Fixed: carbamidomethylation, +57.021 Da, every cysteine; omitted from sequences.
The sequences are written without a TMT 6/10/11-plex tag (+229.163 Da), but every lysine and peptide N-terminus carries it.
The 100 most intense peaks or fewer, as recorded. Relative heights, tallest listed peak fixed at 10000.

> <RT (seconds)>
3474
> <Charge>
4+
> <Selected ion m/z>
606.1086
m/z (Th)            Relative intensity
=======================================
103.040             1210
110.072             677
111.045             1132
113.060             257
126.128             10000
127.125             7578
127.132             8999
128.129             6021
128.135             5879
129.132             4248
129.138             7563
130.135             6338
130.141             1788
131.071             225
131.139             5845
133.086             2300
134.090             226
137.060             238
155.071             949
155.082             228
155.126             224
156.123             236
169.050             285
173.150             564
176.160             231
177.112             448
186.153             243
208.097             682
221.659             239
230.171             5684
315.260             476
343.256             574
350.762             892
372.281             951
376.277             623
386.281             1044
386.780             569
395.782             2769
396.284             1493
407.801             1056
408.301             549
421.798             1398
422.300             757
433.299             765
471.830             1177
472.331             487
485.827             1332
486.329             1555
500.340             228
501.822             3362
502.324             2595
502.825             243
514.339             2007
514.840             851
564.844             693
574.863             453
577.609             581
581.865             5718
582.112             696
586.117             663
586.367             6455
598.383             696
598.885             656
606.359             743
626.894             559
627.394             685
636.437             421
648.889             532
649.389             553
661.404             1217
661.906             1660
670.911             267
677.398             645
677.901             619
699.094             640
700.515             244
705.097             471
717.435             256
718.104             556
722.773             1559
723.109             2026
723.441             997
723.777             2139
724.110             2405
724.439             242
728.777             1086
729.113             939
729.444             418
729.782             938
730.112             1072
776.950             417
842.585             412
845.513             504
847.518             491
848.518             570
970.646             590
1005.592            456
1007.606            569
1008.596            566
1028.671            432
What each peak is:
- 376.277: y1 +K
- 433.299: y2 +G
- 395.782: y3++ +K
- 501.822: y5++ +PD
- 343.256: b1 +L
- 700.515: b2 +K
- 350.762: b2++
- 386.281: b3++ +A
- 842.585: b4 +A
- 421.798: b4++
- 970.646: b5 +Q
- 485.827: b5++
- 514.339: b6++ +G
- 598.383: b8++ +PA
- 626.894: b9++ +G
- 564.844: y7-H3PO4++
- 648.889: y9-H3PO4++
- 677.398: y10-H3PO4++
- 776.950: y12-H3PO4++
- 661.404: b10-H3PO4++
- 315.260: a1
- 500.340: int(KAA)
- 230.171: whole tag
- 126.128: reporter ion
- 127.125: reporter ion
- 127.132: reporter ion
- 128.129: reporter ion
- 128.135: reporter ion
- 129.132: reporter ion
- 129.138: reporter ion
- 130.135: reporter ion
- 130.141: reporter ion
- 131.139: reporter ion
- 386.780: b3++ isotope
- 396.284: y3++ isotope
- 422.300: b4++ isotope
- 486.329: b5++ isotope
- 502.324: y5++ isotope
- 502.825: y5++ 2nd isotope
- 514.840: b6++ isotope
- 598.885: b8++ isotope
- 627.394: b9++ isotope
- 649.389: y9-H3PO4++ isotope
- 661.906: b10-H3PO4++ isotope
- 677.901: y10-H3PO4++ isotope
Call: LKAAQGPAGS[Phospho]PDKGK
Match confidence: 99%
Calculated mass: 2420.3964 Da
Precursor mass error: +3.7 ppm
Matched intensity: 67%
Bonds covered: 12 of 14
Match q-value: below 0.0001
Organism: Mus musculus
Neutral mass: 2420.405 Da
Residues the ladder does not order: P7-A8, P11-D12

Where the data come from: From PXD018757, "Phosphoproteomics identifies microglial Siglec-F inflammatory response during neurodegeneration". The sample was taken from Mus musculus. Sample details: method: TMT labelled, phosphopeptide enrichment, LC-MS/MS. Protease for the digest: trypsin. Fragmentation technique: HCD.